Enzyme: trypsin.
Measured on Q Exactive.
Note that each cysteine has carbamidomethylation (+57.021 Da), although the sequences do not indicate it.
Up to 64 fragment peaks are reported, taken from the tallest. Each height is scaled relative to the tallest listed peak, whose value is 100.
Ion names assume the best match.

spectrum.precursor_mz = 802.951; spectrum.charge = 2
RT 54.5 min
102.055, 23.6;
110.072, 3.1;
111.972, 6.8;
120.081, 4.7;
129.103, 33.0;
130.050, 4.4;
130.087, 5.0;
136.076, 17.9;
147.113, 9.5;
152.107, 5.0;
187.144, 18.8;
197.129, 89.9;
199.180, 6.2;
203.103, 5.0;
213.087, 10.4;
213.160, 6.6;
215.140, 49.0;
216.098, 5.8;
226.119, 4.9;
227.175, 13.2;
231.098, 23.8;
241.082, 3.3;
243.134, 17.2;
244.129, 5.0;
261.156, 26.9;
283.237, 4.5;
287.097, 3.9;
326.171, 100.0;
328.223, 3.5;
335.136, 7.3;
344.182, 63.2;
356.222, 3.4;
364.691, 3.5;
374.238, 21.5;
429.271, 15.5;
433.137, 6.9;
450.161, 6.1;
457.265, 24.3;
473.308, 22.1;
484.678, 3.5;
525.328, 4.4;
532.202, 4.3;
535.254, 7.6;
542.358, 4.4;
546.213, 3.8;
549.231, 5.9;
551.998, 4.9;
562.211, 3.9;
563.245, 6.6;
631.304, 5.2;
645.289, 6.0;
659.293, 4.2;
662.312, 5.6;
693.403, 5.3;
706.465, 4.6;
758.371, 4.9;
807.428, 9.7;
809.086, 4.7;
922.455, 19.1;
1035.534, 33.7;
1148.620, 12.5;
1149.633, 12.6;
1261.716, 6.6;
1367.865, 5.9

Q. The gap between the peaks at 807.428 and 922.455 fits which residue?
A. The residue matching the gap of 115.027 is aspartate (D), residue mass 115.027.

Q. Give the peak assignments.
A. [(147.11, "y1"), (261.16, "y2"), (374.24, "y3"), (473.31, "y4"), (693.40, "y6"), (807.43, "y7"), (922.46, "y8"), (1035.53, "y9"), (1148.62, "y10"), (1261.72, "y11"), (215.14, "b2"), (344.18, "b3"), (457.27, "b4"), (129.10, "y1-H2O"), (130.09, "y1-NH3"), (244.13, "y2-NH3"), (197.13, "b2-H2O"), (326.17, "b3-H2O"), (187.14, "a2"), (429.27, "a4"), (199.18, "internal II-CO"), (203.10, "internal TE-CO"), (213.09, "internal TE-H2O"), (213.16, "internal VL"), (227.18, "internal II"), (231.10, "internal TE"), (243.13, "internal EI"), (287.10, "internal DNG"), (335.14, "internal NGY"), (450.16, "internal DNGY"), (102.06, "immonium E"), (136.08, "immonium Y"), (1149.63, "y10 isotope")]

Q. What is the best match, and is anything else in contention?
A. LTEIILDNGYVLNK (firm)